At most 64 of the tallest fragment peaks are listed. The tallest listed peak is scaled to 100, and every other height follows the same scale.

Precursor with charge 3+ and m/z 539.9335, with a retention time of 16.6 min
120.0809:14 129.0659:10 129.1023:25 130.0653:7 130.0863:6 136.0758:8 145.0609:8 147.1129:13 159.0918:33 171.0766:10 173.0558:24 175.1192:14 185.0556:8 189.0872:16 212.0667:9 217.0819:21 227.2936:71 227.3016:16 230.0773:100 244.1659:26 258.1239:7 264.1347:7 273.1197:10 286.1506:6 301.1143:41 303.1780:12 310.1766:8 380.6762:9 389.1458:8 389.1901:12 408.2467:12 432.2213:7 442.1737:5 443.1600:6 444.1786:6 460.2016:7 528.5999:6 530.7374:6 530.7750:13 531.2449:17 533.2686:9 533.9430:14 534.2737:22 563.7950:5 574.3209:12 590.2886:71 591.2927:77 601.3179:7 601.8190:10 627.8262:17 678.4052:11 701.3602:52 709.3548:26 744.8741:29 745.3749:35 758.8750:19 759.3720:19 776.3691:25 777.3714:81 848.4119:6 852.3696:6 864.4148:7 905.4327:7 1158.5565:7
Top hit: TDFQRPAGAAETEPK
Conf.: 99%
Modified residues: none
Explained intensity: 19%
Bond coverage: 6 of 14
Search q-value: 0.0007
Species: Homo sapiens
Measured neutral mass: 1616.779 Da
Order taken from the database: R5-E13
Assignments: 120.0809 is immonium F; 129.1023 is y_1-H2O; 130.0863 is y_1-NH3; 147.1129 is y_1; 189.0872 is a_2; 217.0819 is b_2; 244.1659 is y_2; 563.7950 is y_11^2; 627.8262 is y_12^2; 701.3602 is y_13^2; 758.8750 is y_14^2; 759.3720 is y_14^2 13C

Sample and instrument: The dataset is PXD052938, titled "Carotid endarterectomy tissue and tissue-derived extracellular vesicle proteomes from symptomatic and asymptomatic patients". The sample analysed here came from Homo sapiens. The protease here was trypsin. Note that the data were acquired on Orbitrap Exploris 480 with HCD fragmentation.